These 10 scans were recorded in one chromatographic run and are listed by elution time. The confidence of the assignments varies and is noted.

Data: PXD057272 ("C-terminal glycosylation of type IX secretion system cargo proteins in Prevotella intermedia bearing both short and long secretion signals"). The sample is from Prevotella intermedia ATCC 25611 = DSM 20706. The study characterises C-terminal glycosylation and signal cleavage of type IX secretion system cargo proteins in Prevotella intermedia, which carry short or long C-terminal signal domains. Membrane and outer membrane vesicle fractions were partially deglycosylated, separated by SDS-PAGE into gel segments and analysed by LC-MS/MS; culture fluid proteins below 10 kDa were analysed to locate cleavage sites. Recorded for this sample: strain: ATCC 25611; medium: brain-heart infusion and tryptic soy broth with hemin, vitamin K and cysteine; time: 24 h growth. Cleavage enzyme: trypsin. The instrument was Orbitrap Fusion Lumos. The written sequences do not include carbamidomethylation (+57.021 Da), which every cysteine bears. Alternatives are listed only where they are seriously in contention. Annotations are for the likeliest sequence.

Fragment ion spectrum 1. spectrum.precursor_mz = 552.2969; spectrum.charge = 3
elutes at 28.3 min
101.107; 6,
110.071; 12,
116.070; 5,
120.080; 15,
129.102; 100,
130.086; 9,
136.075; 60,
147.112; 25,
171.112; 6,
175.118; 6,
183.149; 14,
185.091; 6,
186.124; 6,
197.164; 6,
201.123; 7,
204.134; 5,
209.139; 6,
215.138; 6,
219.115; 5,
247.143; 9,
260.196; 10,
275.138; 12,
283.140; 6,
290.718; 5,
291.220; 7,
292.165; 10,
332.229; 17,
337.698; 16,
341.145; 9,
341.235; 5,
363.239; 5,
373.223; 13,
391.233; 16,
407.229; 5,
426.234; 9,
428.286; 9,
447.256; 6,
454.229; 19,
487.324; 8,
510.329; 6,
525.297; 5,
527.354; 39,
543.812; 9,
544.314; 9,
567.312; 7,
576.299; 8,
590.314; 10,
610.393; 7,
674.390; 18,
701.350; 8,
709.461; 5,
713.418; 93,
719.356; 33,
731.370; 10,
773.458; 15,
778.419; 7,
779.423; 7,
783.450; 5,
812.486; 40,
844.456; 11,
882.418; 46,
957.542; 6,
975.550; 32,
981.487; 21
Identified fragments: a1 = 101.107, y1-H2O = 129.102, y1-NH3 = 130.086, Imm-Y = 136.075, y1 = 147.112, y3 = 332.229, b6++ = 337.698, b4 = 428.286, y4 = 447.256, b5-NH3 = 510.329, b5 = 527.354, y5 = 590.314, b6-CH4SO = 610.393, b6 = 674.390, y6-H2O = 701.350, b7-CH4SO = 709.461, y6 = 719.356, b7 = 773.458, y7 = 882.418, y8 = 981.487
Proposed sequence: KLSVVM[Oxidation]VYEE[Methyl]DGKK [45%]; KLSVVM[Oxidation]VYE[Methyl]EDGKK [45%]
Localization is not certain.

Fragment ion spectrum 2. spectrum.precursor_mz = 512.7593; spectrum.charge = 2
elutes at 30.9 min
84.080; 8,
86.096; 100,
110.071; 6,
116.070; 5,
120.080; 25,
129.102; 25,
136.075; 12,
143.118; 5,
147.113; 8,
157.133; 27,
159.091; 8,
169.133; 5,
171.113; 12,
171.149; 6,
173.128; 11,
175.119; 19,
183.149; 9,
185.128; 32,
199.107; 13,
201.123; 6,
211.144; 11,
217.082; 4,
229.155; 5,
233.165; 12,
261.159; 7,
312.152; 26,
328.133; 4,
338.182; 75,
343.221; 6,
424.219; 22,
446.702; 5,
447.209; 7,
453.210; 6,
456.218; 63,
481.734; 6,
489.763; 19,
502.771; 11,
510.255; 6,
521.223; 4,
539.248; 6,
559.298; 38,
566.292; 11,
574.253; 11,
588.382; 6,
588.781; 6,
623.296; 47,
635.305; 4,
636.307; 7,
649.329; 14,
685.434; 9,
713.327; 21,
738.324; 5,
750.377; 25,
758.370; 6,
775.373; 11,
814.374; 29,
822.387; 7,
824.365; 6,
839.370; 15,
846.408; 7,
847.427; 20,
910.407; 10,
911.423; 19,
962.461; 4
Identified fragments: Imm-L/I = 86.096, Imm-Y = 136.075, y1 = 175.119, a2 = 183.149, b2 = 211.144, y2 = 338.182, y7-CH4SO++ = 424.219, y7-H2O++ = 447.209, y3 = 453.210, y7++ = 456.218, y4 = 566.292, internal PTM[Oxidation]LD = 574.253, y5-CH4SO = 649.329, y5 = 713.327, y6-CH4SO = 750.377, y6 = 814.374, y7-CH4SO = 847.427, y7 = 911.423
Proposed sequence: IPTM[Oxidation]LDYR [99%]
Share of listed intensity explained: 48%; Bond coverage: 7 of 7; Species: Prevotella intermedia

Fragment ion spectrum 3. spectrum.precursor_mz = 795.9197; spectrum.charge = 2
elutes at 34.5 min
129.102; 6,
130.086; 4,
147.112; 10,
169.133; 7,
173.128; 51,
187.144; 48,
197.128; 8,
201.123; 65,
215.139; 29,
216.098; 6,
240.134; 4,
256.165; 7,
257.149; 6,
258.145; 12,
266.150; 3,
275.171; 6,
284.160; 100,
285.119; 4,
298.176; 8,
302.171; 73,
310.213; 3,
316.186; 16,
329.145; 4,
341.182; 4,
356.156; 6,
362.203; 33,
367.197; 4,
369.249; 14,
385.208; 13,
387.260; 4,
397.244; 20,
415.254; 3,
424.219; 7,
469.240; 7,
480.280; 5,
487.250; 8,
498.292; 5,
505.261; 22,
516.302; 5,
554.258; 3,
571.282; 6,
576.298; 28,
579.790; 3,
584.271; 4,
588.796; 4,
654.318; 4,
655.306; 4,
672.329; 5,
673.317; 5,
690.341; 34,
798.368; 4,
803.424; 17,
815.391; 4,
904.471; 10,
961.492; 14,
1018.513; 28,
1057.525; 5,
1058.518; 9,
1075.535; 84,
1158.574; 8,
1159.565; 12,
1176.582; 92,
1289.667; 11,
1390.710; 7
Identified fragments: y1-H2O = 129.102, y1-NH3 = 130.086, y1 = 147.112, a2 = 173.128, internal LT-CO = 187.144, internal LT-H2O = 197.128, b2 = 201.123, internal LT = 215.139, internal SQ = 216.098, y2-NH3 = 258.145, y2 = 275.171, b3-H2O = 284.160, internal TIT-H2O = 298.176, b3 = 302.171, internal TIT = 316.186, internal NAE[Methyl] = 329.145, y3 = 362.203, a4 = 387.260, b4-H2O = 397.244, b4 = 415.254, y4-H2O = 487.250, b5-H2O = 498.292, y4 = 505.261, b5 = 516.302, y5 = 576.298, y12-H2O++ = 579.790, y12++ = 588.796, y6-H2O = 672.329, y6-NH3 = 673.317, y6 = 690.341, y7 = 803.424, y8 = 904.471, y9 = 961.492, y10 = 1018.513, y11-H2O = 1057.525, y11-NH3 = 1058.518, y11 = 1075.535, y12-H2O = 1158.574, y12-NH3 = 1159.565, y12 = 1176.582, y13 = 1289.667, y14 = 1390.710
Proposed sequence: SLTITGGGTLNAE[Methyl]SQK [90%]
Share of listed intensity explained: 88%; Bond coverage: 14 of 15

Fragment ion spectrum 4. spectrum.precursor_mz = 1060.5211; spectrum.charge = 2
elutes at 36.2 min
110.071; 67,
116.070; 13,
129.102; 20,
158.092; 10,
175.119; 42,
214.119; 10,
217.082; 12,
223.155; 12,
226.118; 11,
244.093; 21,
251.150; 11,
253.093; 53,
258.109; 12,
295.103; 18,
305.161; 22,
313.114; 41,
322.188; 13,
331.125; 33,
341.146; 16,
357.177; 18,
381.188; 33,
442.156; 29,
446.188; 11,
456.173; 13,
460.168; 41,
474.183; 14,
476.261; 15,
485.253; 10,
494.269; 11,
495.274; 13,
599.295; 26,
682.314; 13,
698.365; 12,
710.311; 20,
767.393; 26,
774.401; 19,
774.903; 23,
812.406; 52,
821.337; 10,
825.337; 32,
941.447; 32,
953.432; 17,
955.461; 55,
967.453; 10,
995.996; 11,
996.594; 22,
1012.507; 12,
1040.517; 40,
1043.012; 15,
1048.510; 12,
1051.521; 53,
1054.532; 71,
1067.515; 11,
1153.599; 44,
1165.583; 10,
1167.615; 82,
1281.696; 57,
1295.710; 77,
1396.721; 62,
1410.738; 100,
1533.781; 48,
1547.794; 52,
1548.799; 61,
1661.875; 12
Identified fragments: Imm-H = 110.071, y1-NH3 = 158.092, y1 = 175.119, internal NV = 214.119, b2 = 217.082, internal LH-CO = 223.155, internal NE = 244.093, internal LH = 251.150, internal HD = 253.093, internal E[Methyl]N = 258.109, y2-NH3 = 305.161, b3-H2O = 313.114, y2 = 322.188, b3 = 331.125, internal NEL = 357.177, internal HDK = 381.188, b4-H2O = 442.156, b4 = 460.168, y3 = 485.253, internal LHDK = 494.269, y4 = 599.295, a6 = 682.314, y5 = 698.365, b6 = 710.311, y12++ = 774.401, y12++ iso1 = 774.903, y6 = 812.406, b7 = 825.337, b8 = 953.432, y7 = 955.461, y16++ = 995.996, b9-H2O = 1048.510, p-H2O++ = 1051.521, y8 = 1054.532, b10 = 1165.583, y9 = 1167.615, y10 = 1295.710, y11 = 1410.738, y12 = 1547.794, y12 iso1 = 1548.799
Proposed sequence: ESNELHDKLVE[Methyl]NVNYFR [90%]
Share of listed intensity explained: 70%; Bond coverage: 16 of 16; Species: Prevotella intermedia

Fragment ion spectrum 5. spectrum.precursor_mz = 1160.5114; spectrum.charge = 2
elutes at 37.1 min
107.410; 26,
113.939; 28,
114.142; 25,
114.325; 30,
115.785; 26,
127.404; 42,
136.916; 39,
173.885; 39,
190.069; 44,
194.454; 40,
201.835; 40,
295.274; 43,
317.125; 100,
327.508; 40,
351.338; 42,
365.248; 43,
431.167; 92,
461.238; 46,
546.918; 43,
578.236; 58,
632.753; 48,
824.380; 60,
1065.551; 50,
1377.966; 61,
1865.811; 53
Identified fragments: b2 = 317.125, b3 = 431.167, y4 = 461.238, b4 = 578.236, y7 = 824.380, y9 = 1065.551
Proposed sequence: NW[Oxidation]NFVDSTCDLKEYAGQEK [40%]

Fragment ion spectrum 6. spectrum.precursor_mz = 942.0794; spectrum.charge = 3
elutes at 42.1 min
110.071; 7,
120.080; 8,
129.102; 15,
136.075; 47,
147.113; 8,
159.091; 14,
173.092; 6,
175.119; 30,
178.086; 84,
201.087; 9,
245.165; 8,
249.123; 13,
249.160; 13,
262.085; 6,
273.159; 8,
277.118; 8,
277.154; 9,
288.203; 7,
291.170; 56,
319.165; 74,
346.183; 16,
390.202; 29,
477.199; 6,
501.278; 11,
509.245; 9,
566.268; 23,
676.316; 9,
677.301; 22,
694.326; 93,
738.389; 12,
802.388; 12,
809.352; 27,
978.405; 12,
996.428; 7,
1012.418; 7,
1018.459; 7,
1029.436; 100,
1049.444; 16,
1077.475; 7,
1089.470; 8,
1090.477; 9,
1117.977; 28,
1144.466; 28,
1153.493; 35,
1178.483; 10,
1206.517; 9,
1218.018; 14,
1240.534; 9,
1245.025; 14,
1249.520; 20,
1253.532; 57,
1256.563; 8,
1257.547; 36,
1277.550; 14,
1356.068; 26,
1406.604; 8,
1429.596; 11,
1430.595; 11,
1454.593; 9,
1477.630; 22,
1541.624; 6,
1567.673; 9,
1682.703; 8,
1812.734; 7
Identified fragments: Imm-Y = 136.075, Imm-W = 159.091, internal AE-CO = 173.092, y1 = 175.119, internal AE = 201.087, a2 = 291.170, b2 = 319.165, y3 = 346.183, b3 = 390.202, y4 = 509.245, y5 = 566.268, y6-NH3 = 677.301, y6 = 694.326, y7 = 809.352, y17++ = 996.428, y9-NH3 = 1012.418, y9 = 1029.436, y18++ = 1089.470, y19++ = 1117.977, y10 = 1144.466, y20++ = 1153.493, y21++ = 1218.018, y22-NH3++ = 1245.025, y22++ = 1253.532, y11 = 1257.547, y13 = 1429.596, y13 iso1 = 1430.595, y14-NH3 = 1541.624, b13 = 1567.673
Proposed sequence: [Acetyl]-IYAEAGWNRYEGDLDGYDQGYGNR [55%]

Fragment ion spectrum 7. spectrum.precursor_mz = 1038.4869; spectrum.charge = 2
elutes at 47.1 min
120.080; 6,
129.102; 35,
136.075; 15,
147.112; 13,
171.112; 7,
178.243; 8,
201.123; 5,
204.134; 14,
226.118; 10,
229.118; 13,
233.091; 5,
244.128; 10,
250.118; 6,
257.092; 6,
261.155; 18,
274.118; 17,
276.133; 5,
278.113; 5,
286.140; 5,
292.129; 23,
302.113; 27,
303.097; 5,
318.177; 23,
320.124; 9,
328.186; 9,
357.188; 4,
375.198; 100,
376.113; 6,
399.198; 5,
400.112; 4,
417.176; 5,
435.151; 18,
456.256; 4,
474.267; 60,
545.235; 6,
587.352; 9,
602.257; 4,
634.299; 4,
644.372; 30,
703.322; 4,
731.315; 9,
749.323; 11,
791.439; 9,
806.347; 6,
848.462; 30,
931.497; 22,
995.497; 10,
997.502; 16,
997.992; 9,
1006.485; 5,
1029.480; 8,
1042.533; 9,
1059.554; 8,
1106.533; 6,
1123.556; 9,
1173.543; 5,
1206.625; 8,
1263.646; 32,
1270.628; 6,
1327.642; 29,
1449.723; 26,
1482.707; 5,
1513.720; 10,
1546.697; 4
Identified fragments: Imm-F = 120.080, y1-H2O = 129.102, Imm-Y = 136.075, y1 = 147.112, internal GI = 171.112, y2 = 204.134, y3-NH3 = 244.128, y3 = 261.155, internal FQ = 276.133, a2 = 292.129, b2-H2O = 302.113, b2-NH3 = 303.097, y4 = 318.177, b2 = 320.124, y5 = 375.198, b3 = 435.151, y6 = 474.267, b4-H2O = 545.235, y7 = 587.352, y8 = 644.372, b5-H2O = 731.315, b5 = 749.323, y9 = 791.439, b6 = 806.347, y10 = 848.462, y11-CH4SO = 931.497, y11 = 995.497, p-CH4SO++ = 1006.485, p-H2O++ = 1029.480, y12-CH4SO = 1059.554, y12-NH3 = 1106.533, y12 = 1123.556, y13-CH4SO = 1206.625, y14-CH4SO = 1263.646, y13 = 1270.628, y14 = 1327.642, y15-CH4SO = 1449.723, y15 = 1513.720
Proposed sequence: [Acetyl]-NYDKWGFQM[Oxidation]GFGIVGGGGK [85%]
Share of listed intensity explained: 79%; Bond coverage: 17 of 18

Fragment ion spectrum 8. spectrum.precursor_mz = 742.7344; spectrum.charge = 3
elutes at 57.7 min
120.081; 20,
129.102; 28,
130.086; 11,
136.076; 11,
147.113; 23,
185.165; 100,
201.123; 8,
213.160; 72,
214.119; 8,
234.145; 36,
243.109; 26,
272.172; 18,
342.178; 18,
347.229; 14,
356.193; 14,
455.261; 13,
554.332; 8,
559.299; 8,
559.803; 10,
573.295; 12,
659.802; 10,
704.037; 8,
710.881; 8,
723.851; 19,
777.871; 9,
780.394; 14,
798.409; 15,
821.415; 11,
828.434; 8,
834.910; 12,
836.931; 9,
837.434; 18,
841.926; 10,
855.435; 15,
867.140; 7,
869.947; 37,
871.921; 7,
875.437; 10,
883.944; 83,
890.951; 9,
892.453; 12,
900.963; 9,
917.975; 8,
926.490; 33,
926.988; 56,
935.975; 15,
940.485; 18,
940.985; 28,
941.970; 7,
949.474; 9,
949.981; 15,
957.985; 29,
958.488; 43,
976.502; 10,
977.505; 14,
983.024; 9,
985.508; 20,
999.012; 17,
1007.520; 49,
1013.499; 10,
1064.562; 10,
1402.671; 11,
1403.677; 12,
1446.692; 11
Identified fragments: Imm-F = 120.081, y1-H2O = 129.102, y1-NH3 = 130.086, y1 = 147.113, a2 = 185.165, b2 = 213.160, y2 = 234.145, internal VNQ = 342.178, y3 = 347.229, internal NQI = 356.193, internal IVNQ = 455.261, b5 = 554.332, y13++ = 723.851, y14++ = 780.394, y15-NH3++ = 828.434, y15++ = 836.931, y15++ iso1 = 837.434, y16-NH3++ = 892.453, y16++ = 900.963, y17-NH3++ = 949.474, y17-NH3++ iso1 = 949.981, y17++ = 957.985, y17++ iso1 = 958.488, y18-NH3++ = 999.012, y18++ = 1007.520, y10-NH3 = 1064.562, y13 = 1446.692
Proposed sequence: VIVNQIIPTEVGFFNGIISK and a potassium ion in place of a proton (+37.956 Da), position not fixed by the fragments [40%]

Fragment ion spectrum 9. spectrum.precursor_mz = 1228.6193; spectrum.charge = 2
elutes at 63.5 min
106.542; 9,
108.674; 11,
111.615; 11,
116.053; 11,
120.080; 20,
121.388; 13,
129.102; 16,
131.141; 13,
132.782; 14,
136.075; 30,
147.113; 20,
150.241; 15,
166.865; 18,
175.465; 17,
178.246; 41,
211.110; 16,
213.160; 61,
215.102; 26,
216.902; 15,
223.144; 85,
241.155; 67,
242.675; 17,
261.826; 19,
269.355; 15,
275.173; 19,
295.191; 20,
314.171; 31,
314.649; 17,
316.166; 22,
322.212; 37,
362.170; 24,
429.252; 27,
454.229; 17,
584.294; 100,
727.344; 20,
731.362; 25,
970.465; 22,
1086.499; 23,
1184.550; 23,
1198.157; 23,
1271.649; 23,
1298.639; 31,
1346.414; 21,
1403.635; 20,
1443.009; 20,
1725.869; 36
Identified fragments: Imm-F = 120.080, y1-H2O = 129.102, y1 = 147.113, a2 = 213.160, internal VD = 215.102, b2-H2O = 223.144, b2 = 241.155, internal FPA = 316.166, b3-H2O = 322.212, internal PAFI = 429.252, b5 = 584.294, y6 = 727.344, b6 = 731.362, y8 = 970.465, y10 = 1184.550, y15 = 1725.869
Proposed sequence: [Delta:H(2)C(2)]-ITVEDFPAFILVDDKGNDFFK [35%]

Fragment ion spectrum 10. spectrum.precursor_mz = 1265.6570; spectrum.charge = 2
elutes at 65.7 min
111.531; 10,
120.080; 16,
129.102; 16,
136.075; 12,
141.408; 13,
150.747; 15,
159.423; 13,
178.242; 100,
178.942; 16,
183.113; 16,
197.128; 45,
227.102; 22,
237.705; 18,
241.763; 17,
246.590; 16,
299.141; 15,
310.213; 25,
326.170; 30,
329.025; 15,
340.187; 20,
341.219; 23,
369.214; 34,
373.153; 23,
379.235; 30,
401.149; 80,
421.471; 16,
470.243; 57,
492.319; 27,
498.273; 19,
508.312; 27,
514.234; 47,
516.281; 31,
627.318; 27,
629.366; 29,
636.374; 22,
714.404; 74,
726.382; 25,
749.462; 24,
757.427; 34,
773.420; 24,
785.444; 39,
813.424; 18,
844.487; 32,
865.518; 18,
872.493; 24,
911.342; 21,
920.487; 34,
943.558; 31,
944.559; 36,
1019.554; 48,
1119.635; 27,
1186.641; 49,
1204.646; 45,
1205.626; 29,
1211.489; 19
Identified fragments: y1-H2O = 129.102, Imm-Y = 136.075, b2 = 197.128, b3 = 310.213, b4 = 470.243, y6 = 714.404, y7 = 785.444
Proposed sequence: [Delta:H(2)C(2)]-VALCLSGVGIESLEQYAPEVIEK [35%]